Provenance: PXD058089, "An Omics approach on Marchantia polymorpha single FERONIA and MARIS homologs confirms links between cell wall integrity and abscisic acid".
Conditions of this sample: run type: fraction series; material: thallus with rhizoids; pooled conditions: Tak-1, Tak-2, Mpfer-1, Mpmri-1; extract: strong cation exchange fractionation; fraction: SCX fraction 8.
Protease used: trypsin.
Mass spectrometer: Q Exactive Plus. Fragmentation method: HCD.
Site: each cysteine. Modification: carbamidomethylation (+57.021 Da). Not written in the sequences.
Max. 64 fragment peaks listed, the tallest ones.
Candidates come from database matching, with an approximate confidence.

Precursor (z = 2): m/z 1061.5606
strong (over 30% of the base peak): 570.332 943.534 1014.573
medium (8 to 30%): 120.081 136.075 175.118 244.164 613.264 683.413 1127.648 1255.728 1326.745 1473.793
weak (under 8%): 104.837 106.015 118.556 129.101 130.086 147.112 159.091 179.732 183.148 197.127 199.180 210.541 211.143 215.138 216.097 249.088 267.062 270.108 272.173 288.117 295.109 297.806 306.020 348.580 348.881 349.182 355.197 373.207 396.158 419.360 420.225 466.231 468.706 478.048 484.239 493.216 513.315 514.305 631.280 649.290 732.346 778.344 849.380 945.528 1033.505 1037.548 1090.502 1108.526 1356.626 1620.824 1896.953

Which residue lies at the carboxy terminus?
R, arginine.

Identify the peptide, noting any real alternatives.
1. ESALTM(ox)FAQLAPYIGPQLR (confidence 90%)

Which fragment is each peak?
175.118 y1 | 513.315 y4 | 570.332 y5 | 683.413 y6 | 943.534 y8 | 1014.573 y9 | 1127.648 y10 | 1255.728 y11 | 1326.745 y12 | 1473.793 y13 | 1620.824 y14 | 288.117 b3 | 649.290 b6 | 1108.526 b10 | 270.108 b3-H2O | 484.239 b5-H2O | 631.280 b6-H2O | 732.346 b7-CH4SO | 778.344 b7-H2O | 849.380 b8-H2O | 1090.502 b10-H2O | 197.127 internal LT-H2O | 215.138 internal LT | 249.088 internal TM(ox) | 295.109 internal M(ox)F | 373.207 internal SALT | 396.158 internal TM(ox)F | 120.081 immonium F | 136.075 immonium Y